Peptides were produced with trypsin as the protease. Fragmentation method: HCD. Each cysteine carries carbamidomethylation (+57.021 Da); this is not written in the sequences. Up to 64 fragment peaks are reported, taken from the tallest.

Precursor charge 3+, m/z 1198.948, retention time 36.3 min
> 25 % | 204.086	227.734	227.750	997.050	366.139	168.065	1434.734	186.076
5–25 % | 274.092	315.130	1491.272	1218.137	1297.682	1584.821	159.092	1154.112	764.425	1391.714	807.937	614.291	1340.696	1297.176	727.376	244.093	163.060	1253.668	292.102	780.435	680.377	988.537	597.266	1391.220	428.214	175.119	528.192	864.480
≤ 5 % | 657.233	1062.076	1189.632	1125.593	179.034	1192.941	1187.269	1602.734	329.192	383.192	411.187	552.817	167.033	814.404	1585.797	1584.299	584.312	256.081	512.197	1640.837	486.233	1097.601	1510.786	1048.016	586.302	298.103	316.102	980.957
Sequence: QDALWISTSSAGAGGAEPPALSPAPASPARPVSPAPGR - 99%
Mods: none | Chemical formula: C157H248N46O51 | Measured neutral mass: 3593.822 Da | Residues the ladder does not order: Q1-D2, G15-E17, P18-A20, P23-A24, P25-S27, P28-R30, P31-V32, S33-A35, P36-G37
Peak identities: 159.092 is immonium W | 175.119 is y_1 | 244.093 is b_2 | 298.103 is b_3-NH3 | 315.130 is b_3 | 329.192 is y_3 | 411.187 is b_4-NH3 | 428.214 is b_4 | 486.233 is internal-DALW | 552.817 is y_11++ | 584.312 is y_6 | 586.302 is a_5 | 597.266 is b_5-NH3 | 614.291 is b_5 | 680.377 is y_14++ | 727.376 is b_6 | 764.425 is y_16++ | 780.435 is y_8 | 807.937 is y_17++ | 814.404 is b_7 | 864.480 is y_18++ | 988.537 is y_21-NH3++ | 997.050 is y_21++ | 1125.593 is y_24++ | 1154.112 is y_25++ | 1189.632 is y_26++ | 1192.941 is prec-H2O+++ | 1218.137 is y_27++ | 1253.668 is y_28++ | 1297.176 is y_29++ | 1297.682 is y_29++ 13C | 1340.696 is y_30++ | 1391.220 is y_31++ | 1391.714 is y_31++ 13C | 1434.734 is y_32++ | 1491.272 is y_33++ | 1584.299 is y_34++ | 1602.734 is b_17 | 1640.837 is y_35++